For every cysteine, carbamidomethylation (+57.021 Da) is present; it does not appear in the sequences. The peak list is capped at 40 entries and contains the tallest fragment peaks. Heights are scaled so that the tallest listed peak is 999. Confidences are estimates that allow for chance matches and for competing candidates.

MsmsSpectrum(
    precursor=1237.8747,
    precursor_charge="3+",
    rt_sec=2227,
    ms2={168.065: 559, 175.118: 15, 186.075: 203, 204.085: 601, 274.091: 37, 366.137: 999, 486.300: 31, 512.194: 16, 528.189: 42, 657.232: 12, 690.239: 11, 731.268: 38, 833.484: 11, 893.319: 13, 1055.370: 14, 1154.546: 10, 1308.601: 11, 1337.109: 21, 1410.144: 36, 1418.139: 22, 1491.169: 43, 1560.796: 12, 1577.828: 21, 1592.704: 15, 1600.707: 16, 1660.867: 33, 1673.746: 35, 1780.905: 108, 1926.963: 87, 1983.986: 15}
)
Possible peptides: unknown

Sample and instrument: Proteins were cut into peptides with trypsin. Precursor fragmentation: HCD.